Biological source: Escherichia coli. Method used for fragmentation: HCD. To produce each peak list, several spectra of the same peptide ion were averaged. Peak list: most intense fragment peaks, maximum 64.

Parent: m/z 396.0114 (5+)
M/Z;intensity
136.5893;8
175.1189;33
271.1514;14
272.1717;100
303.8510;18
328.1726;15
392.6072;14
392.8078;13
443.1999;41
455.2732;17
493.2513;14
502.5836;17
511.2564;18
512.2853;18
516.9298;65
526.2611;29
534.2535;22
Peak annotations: y1 +R 175.1189 | y2 +P 272.1717 | y2++ 136.5893 | y8++ 455.2732 | y8+++ 303.8510 | b3 +RGG 271.1514 | b4 +G 328.1726 | b10++ 534.2535 | b14+++ 502.5836 | b15+++ +A 526.2611 | parent-NH3^5 392.6072 | int(ERPQ) 511.2564 | parent-NH3^5 iso1 392.8078
Call: RGGGNERPQN(+0.98)NRPAAKPR
ID confidence: 0.50
Competing matches: RGGGN(+0.98)ERPQNNRPAAKPR - 0.40
Protein match: Protein YhgF (yhgF, P46837) | Species: Escherichia coli